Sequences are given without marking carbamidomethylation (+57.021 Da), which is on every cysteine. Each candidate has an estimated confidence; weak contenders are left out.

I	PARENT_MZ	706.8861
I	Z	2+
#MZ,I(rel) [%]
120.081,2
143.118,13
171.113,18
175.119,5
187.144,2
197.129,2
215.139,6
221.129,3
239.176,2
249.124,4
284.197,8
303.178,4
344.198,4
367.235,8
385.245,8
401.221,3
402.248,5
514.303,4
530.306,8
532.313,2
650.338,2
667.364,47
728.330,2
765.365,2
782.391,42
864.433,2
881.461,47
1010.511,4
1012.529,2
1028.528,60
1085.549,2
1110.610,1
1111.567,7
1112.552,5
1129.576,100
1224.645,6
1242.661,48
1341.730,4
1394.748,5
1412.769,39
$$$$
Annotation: 175.119 y1 | 303.178 y2 | 402.248 y3 | 530.306 y4 | 667.364 y5 | 782.391 y6 | 881.461 y7 | 1028.528 y8 | 1129.576 y9 | 1242.661 y10 | 1341.730 y11 | 171.113 b2 | 284.197 b3 | 385.245 b4 | 532.313 b5 | 650.338 y5-NH3 | 765.365 y6-NH3 | 864.433 y7-NH3 | 1010.511 y8-H2O | 1111.567 y9-H2O | 1112.552 y9-NH3 | 1224.645 y10-H2O | 367.235 b4-H2O | 514.303 b5-H2O | 143.118 a2 | 1412.769 precursor | 187.144 int. IT-CO | 197.129 int. IT-H2O | 215.139 int. IT | 221.129 int. TF-CO | 249.124 int. TF | 120.081 immonium F
Rank 1: AVITFVDHQVQR (99%)
Calculated mass: 1411.7572 Da; Precursor mass error: +0.3 ppm; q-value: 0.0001; Neutral mass: 1411.758 Da; Order taken from the database: none

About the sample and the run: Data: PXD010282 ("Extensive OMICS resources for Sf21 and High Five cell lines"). Organisms in this study: Spodoptera frugiperda and Trichoplusia ni. Recorded for this sample: strain: High Five; material: cells; extract: tryptic peptides, high pH reversed-phase prefractionated; method: MaxQuant Andromeda peak list, HCD FTMS. Proteolytic enzyme: trypsin. Fragment m/z values are singly charged equivalents where a charge could be assigned, and as recorded otherwise.